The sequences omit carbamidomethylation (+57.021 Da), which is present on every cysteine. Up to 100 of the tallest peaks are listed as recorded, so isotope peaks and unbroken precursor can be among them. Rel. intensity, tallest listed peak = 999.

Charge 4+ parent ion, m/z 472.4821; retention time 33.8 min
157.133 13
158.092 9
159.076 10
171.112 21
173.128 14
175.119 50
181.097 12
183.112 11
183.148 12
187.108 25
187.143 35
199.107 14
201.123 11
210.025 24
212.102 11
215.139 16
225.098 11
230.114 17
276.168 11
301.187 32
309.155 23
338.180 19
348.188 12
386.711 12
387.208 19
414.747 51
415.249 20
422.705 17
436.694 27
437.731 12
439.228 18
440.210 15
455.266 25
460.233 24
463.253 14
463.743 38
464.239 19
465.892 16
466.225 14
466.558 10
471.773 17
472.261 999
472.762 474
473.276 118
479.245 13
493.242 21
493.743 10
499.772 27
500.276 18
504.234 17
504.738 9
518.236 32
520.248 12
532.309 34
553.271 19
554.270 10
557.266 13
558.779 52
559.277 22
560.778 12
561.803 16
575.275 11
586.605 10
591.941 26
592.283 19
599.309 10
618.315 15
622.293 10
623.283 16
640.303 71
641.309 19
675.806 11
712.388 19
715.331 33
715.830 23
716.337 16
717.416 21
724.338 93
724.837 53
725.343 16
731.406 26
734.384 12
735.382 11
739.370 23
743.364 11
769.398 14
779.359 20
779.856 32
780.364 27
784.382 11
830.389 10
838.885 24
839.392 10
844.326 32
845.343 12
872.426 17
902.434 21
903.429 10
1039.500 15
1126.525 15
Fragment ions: 175.119 y1, 338.180 y2, 439.228 y3, 553.271 y4, 640.303 y5, 739.370 y6, 902.434 y7, 1039.500 y8, 520.248 y8²⁺, 1126.525 y9, 675.806 y11²⁺, 724.338 y12²⁺, 838.885 y14²⁺, 591.941 y15³⁺, 493.242 b9²⁺, 158.092 y1-NH3, 622.293 y5-H2O, 623.283 y5-NH3, 715.331 y12-H2O²⁺, 779.359 y13-H2O²⁺, 779.856 y13-NH3²⁺, 183.148 a2, 493.743 b9²⁺ 13C, 554.270 y4 13C, 641.309 y5 13C, 715.830 y12-H2O²⁺ 13C, 716.337 y12-H2O²⁺ 13C2, 724.837 y12²⁺ 13C, 725.343 y12²⁺ 13C2, 780.364 y13-NH3²⁺ 13C, 839.392 y14²⁺ 13C, 903.429 y7 13C
Sequence: LPTQPSHSHYVSNTYR
Assignment confidence: confident, 99%
PTMs: none; Error: -4.1 ppm; Bonds covered: 13 of 15; Order not fixed by the main ion series: T3-Q4, S6-H7

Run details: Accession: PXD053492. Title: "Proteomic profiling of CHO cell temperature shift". The sample analysed here came from Cricetulus griseus. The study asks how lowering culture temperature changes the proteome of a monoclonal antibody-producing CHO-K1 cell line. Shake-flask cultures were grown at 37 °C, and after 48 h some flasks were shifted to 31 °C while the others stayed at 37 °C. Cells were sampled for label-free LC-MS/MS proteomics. Conditions of this sample: strain: CHO-K1 (monoclonal antibody producing); material: cells; medium: SFM-II; treatment: 37 °C (no shift). Proteolysis was carried out with trypsin. Fragmentation was carried out by HCD, with Orbitrap Eclipse as the instrument.